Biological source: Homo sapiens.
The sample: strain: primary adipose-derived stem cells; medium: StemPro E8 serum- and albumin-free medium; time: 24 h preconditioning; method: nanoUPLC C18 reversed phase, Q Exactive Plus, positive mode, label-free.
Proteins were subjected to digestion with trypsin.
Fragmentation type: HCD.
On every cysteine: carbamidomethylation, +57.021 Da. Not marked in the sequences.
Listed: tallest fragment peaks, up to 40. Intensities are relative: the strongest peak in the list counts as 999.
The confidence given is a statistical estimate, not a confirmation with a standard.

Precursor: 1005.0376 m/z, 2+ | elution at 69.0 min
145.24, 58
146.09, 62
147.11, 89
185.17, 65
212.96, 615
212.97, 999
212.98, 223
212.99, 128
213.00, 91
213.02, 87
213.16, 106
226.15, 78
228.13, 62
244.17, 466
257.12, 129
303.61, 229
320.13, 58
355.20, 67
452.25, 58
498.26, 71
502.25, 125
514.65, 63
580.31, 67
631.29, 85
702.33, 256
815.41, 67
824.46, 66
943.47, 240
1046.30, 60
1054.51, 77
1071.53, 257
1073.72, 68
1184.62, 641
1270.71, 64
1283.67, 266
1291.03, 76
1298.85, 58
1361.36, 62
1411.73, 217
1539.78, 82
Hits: {"LVAGQQQVLQQLAEEEPK isolated at M+1": "high, 90%"}
PTMs: none
Calculated monoisotopic mass: 2007.0637 Da
Share of listed intensity explained: 54%
Source protein: 1-phosphatidylinositol 4,5-bisphosphate phosphodiesterase beta-3 (PLCB3, Q01970)
Species: Homo sapiens
Order taken from the database: L1-V2, A3-Q5
Explained peaks:
145.24, 58 = ?
146.09, 62 = ?
147.11, 89 = y(1)
185.17, 65 = a(2)
212.96, 615 = ?
212.97, 999 = ?
212.98, 223 = ?
212.99, 128 = ?
213.00, 91 = ?
213.02, 87 = ?
213.16, 106 = b(2)
226.15, 78 = y(2)-H2O
228.13, 62 = int. QV
244.17, 466 = y(2)
257.12, 129 = int. QQ
303.61, 229 = ?
320.13, 58 = ?
355.20, 67 = y(3)-H2O
452.25, 58 = b(5)-NH3
498.26, 71 = ?
502.25, 125 = y(4)
514.65, 63 = ?
580.31, 67 = b(6)-NH3
631.29, 85 = y(5)
702.33, 256 = y(6)
815.41, 67 = y(7)
824.46, 66 = b(8)
943.47, 240 = y(8)
1046.30, 60 = ?
1054.51, 77 = y(9)-NH3
1071.53, 257 = y(9)
1073.72, 68 = ?
1184.62, 641 = y(10)
1270.71, 64 = ?
1283.67, 266 = y(11)
1291.03, 76 = ?
1298.85, 58 = ?
1361.36, 62 = ?
1411.73, 217 = y(12)
1539.78, 82 = y(13)